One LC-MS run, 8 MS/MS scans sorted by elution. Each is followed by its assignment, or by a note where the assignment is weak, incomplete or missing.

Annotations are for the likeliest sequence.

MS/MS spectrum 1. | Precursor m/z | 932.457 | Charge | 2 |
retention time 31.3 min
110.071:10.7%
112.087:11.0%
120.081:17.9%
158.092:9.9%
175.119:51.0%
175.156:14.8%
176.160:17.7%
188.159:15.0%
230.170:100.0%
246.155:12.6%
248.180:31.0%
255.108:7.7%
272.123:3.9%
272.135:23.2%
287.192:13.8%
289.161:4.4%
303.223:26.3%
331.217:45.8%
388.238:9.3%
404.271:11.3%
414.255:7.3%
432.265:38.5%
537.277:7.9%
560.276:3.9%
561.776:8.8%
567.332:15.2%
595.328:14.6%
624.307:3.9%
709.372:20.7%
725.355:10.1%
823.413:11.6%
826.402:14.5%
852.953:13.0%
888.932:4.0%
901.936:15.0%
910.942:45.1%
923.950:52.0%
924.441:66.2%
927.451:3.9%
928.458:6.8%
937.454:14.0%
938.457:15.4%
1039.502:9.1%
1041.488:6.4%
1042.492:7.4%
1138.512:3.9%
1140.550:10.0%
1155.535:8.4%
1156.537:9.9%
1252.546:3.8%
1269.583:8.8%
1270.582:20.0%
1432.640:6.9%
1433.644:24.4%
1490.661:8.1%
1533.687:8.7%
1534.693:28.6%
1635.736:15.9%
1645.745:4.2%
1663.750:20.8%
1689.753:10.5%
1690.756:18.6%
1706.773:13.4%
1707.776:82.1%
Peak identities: y(1) 175.119, y(2) 289.161, y(4) 537.277, y(5) 624.307, y(6) 725.355, y(7) 826.402, y(8) 927.451, y(9) 1041.488, y(10) 1155.535, y(11) 1269.583, y(12) 1432.640, y(13) 1533.687, b(1) 331.217, b(2) 432.265, b(3) 595.328, b(4) 709.372, b(5) 823.413, b(6) 937.454, y(1)-17 158.092, y(2)-17 272.135, y(10)-17 1138.512, y(11)-17 1252.546, b(2)-18 414.255, a(1) 303.223, a(2) 404.271, a(3) 567.332, Imm-R-17 112.087, Imm-F 120.081, tag ion 230.170, b(6)+i 938.457, y(9)+i 1042.492, y(10)+i 1156.537
Interpretation: (+229.16)-TTYNNNTTTSTFNR (0.99)
Elemental formula: C75[13C]4H123N22[15N]O29; Bonds covered: 12 of 13; Protein's organism: Plasmodium falciparum

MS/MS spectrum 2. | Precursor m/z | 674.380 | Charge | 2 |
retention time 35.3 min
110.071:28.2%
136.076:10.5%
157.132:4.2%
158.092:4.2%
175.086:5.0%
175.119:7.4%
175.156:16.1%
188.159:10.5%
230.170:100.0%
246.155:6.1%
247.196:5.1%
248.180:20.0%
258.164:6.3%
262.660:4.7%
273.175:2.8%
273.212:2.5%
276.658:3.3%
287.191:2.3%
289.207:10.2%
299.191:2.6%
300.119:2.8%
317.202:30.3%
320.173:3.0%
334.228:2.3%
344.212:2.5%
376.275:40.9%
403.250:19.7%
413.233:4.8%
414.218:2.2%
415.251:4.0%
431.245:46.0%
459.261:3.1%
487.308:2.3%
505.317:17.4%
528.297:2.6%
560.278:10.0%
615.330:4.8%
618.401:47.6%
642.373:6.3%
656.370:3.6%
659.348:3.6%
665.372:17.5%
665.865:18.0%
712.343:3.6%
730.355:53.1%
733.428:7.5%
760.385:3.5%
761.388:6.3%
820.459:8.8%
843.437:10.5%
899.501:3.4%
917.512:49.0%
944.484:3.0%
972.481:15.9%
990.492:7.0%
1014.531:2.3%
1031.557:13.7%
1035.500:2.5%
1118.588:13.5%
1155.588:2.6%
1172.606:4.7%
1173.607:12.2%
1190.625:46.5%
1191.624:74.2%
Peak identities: y(1) 376.275, y(2) 505.317, y(3) 618.401, y(4) 733.428, y(5) 820.459, y(6) 917.512, y(6)^2 459.261, y(7) 1031.557, b(1) 317.202, b(2) 431.245, b(3) 528.297, b(4) 615.330, b(5) 730.355, b(6) 843.437, b(7) 972.481, y(2)-18 487.308, y(6)-18 899.501, y(7)-17 1014.531, b(2)-18 413.233, b(2)-17 414.218, b(5)-18 712.343, a(1) 289.207, a(2) 403.250, a(7) 944.484, precursor-18^2 665.372, precursor-17^2 665.865, internal PSD 300.119, tag ion 230.170
Interpretation: (+229.16)-SNPSDLEK(+229.16) (0.99)
Elemental formula: C52[13C]8H100N12[15N]2O20; Bonds covered: 7 of 7; Protein's organism: Plasmodium falciparum

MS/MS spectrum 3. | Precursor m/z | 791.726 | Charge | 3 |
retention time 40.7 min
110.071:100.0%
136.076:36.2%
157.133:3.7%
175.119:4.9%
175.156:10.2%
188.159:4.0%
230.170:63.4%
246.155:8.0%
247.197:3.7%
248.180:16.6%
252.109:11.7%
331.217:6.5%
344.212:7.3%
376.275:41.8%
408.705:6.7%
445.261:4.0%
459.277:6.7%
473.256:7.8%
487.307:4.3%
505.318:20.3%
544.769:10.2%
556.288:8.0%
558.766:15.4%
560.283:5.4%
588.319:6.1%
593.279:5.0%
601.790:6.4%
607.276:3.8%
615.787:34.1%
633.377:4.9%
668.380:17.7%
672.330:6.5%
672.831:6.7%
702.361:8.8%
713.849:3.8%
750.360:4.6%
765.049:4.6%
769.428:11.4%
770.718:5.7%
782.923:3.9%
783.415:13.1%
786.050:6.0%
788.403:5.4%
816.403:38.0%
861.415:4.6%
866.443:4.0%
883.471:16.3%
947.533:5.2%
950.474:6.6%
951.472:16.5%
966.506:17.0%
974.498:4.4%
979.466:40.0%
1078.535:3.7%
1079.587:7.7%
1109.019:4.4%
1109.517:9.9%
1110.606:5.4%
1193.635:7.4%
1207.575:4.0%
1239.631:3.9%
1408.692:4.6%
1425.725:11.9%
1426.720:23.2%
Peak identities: y(1) 376.275, y(2) 505.318, y(3) 668.380, y(4) 769.428, y(5) 883.471, b(1) 331.217, b(2) 459.277, b(3) 588.319, b(4) 702.361, b(5) 816.403, b(6) 979.466, b(7)^2 558.766, b(8)^2 615.787, b(9)^2 672.330, y(2)-18 487.307, y(5)-17 866.443, y(6)-64 966.506, y(7)-64 1079.587, y(8)-64 1193.635, y(8)-18 1239.631, b(8)-17^2 607.276, a(6) 951.472, precursor-17^3 786.050, internal HN 252.109, Imm-H 110.071, Imm-Y 136.076, tag ion 230.170, b(9)^2+i 672.831
Interpretation: (+229.16)-TQENNYHNLM(+15.99)NTYEK(+229.16) (0.99)
Elemental formula: C96[13C]8H159N25[15N]2O34S; Bonds covered: 14 of 14; Protein's organism: Plasmodium falciparum

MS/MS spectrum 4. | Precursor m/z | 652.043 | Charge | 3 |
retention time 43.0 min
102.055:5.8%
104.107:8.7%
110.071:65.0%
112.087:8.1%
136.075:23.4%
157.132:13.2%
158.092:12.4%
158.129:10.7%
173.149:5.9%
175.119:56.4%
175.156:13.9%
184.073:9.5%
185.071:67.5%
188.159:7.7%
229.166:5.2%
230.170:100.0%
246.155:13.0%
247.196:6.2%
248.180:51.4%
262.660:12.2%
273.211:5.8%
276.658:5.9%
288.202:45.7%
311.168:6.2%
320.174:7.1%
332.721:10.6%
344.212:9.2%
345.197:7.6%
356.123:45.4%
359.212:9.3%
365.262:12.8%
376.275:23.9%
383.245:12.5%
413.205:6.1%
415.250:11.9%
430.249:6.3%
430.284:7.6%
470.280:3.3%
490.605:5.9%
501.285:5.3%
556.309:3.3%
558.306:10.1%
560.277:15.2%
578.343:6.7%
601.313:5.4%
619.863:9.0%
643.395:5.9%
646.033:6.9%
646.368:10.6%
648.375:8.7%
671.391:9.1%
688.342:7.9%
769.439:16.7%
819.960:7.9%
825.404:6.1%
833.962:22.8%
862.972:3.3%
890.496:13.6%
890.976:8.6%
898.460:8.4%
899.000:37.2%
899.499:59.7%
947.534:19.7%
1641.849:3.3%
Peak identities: y(1) 175.119, y(2) 288.202, b(1) 359.212, b(3) 601.313, b(4) 688.342, b(5) 825.404, b(5)^2 413.205, b(7)^2 648.375, b(9)^2 769.439, b(10)^2 833.962, b(11)^2 890.496, y(1)-17 158.092, precursor-18^3 646.033, precursor-17^3 646.368, Imm-E 102.055, Imm-H 110.071, Imm-R-17 112.087, tag ion 230.170
Interpretation: (+229.16)-EQNSHIK(+229.16)IEELR (0.95)
Elemental formula: C79[13C]8H146N22[15N]2O26; Bonds covered: 8 of 11; Protein's organism: Plasmodium falciparum

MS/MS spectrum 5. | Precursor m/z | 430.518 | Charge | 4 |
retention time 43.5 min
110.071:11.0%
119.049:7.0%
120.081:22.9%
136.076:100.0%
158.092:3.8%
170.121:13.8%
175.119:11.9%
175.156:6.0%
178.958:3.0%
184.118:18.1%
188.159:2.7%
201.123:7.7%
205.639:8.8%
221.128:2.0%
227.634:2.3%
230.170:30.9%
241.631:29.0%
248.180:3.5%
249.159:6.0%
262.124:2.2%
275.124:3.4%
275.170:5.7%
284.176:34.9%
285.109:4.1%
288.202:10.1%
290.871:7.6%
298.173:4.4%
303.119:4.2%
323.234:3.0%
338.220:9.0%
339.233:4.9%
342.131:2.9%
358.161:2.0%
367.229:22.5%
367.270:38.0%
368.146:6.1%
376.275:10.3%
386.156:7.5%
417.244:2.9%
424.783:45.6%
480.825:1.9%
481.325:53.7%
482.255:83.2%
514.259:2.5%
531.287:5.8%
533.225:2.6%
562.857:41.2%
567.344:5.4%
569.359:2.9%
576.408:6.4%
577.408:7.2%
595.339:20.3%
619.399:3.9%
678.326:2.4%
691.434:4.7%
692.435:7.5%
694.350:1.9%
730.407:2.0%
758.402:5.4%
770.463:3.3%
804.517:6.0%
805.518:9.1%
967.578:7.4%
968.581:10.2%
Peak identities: y(1) 376.275, y(2)^2 367.270, y(3)^2 424.783, y(4)^2 481.325, y(5)^2 562.857, y(6)^2 619.399, b(1) 367.229, b(1)^2 184.118, b(2) 482.255, b(2)^2 241.631, b(3) 595.339, b(3)^2 298.173, b(4) 758.402, a(1) 339.233, a(3) 567.344, a(4) 730.407, Imm-H 110.071, Imm-Y 136.076, tag ion 230.170
Interpretation: (+229.16)-HDIYIDK(+229.16)K(+229.16) (0.95)
Elemental formula: C71[13C]12H134N15[15N]3O20; Bonds covered: 7 of 7; Protein's organism: Plasmodium falciparum

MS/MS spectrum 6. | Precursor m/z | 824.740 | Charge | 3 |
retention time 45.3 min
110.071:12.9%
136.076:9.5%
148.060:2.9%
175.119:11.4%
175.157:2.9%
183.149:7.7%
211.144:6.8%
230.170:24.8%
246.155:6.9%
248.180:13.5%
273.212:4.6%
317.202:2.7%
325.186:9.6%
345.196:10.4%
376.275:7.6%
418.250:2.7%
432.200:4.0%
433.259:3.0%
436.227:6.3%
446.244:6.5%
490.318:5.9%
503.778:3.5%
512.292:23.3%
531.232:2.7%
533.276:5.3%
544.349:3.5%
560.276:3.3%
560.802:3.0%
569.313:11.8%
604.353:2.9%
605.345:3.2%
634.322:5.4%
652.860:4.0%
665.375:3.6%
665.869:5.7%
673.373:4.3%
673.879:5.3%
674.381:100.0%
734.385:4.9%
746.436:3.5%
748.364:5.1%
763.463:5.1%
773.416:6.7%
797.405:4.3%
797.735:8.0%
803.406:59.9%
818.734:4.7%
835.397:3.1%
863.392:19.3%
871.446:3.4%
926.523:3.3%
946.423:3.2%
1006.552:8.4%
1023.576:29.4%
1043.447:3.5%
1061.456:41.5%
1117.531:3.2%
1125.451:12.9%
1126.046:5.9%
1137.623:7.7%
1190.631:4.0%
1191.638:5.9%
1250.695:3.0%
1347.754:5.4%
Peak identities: y(1) 175.119, y(5) 763.463, y(6) 926.523, y(7) 1023.576, y(7)^2 512.292, y(8) 1137.623, y(8)^2 569.313, y(9) 1250.695, y(10) 1347.754, y(10)^2 674.381, b(1) 345.196, b(2) 446.244, b(3) 533.276, b(4) 634.322, b(5) 748.364, b(6) 863.392, b(8) 1125.451, y(5)-17 746.436, y(7)-17 1006.552, y(7)-17^2 503.778, y(8)-17^2 560.802, y(10)-18^2 665.375, y(10)-17^2 665.869, b(7)-64 946.423, b(8)-64 1061.456, a(1) 317.202, a(2) 418.250, a(6) 835.397, precursor-64^3 803.406, precursor-18^3 818.734, internal PL-28 183.149, internal PL 211.144, internal PLN 325.186, Imm-Y 136.076, tag ion 230.170
Interpretation: (+229.16)-DTSTNDM(+15.99)DPLNPYGSSK(+229.16)R (0.99)
Elemental formula: C97[13C]8H168N26[15N]2O38S; Bonds covered: 13 of 17

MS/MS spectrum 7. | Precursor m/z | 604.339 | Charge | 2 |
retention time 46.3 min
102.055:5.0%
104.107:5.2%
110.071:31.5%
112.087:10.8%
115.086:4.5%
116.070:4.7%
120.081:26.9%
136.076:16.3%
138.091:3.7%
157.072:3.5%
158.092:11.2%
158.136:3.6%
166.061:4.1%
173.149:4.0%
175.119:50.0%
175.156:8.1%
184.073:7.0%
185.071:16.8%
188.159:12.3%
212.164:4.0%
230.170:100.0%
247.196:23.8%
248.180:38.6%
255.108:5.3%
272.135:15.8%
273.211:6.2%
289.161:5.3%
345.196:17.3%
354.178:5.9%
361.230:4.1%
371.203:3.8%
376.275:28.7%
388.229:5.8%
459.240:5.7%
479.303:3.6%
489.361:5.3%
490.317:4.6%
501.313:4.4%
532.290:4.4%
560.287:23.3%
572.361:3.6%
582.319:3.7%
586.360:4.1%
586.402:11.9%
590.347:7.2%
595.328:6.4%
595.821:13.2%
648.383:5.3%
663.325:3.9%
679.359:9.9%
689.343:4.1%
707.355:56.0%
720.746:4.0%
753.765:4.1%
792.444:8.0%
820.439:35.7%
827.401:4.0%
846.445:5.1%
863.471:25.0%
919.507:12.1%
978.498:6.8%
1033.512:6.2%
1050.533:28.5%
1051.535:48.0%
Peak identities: y(1) 175.119, y(2) 289.161, y(3) 388.229, y(4) 501.313, y(5) 648.383, y(7) 863.471, b(1) 345.196, b(2) 459.240, b(3) 560.287, b(4) 707.355, b(5) 820.439, b(6) 919.507, y(1)-17 158.092, y(2)-17 272.135, y(3)-17 371.203, y(7)-17 846.445, b(4)-18 689.343, a(3) 532.290, a(4) 679.359, a(5) 792.444, precursor-18^2 595.328, precursor-17^2 595.821, Imm-R-17 112.087, Imm-F 120.081, tag ion 230.170
Interpretation: (+229.16)-DNTFIVNR (0.98)
Elemental formula: C50[13C]4H87N14[15N]O16; Bonds covered: 7 of 7; Protein's organism: Plasmodium falciparum

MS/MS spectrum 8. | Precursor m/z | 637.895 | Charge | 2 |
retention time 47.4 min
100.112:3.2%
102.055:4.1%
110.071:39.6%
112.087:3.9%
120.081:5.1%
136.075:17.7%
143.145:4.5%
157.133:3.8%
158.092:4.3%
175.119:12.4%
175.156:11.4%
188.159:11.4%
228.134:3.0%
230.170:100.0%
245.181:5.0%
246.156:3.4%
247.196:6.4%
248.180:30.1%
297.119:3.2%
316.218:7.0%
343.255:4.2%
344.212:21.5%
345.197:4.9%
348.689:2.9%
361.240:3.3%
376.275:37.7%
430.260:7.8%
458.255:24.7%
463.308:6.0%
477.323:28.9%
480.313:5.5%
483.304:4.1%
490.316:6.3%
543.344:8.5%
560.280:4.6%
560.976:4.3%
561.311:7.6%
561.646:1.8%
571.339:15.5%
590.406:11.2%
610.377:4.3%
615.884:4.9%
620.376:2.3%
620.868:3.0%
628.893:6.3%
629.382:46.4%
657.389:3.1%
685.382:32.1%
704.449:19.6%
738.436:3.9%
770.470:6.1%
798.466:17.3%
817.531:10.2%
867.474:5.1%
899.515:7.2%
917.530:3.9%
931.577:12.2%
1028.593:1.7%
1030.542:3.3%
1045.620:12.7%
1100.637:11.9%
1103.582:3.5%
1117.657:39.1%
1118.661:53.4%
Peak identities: y(1) 376.275, y(2) 477.323, y(3) 590.406, y(4) 704.449, y(5) 817.531, y(6) 931.577, b(1) 344.212, b(2) 458.255, b(3) 571.339, b(4) 685.382, b(5) 798.466, b(6) 899.515, a(1) 316.218, a(2) 430.260, a(3) 543.344, a(4) 657.389, a(5) 770.470, precursor-18^2 628.893, precursor-17^2 629.382, tag ion 230.170
Interpretation: (+229.16)-NNLNITK(+229.16) (0.75); else (+229.16)-NNINITK(+229.16) (0.10)
The sequence fits with Ile and with Leu.

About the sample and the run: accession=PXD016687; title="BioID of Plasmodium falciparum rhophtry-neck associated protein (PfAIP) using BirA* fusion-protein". The sample comes from Plasmodium falciparum. Digestion of the proteins employed trypsin.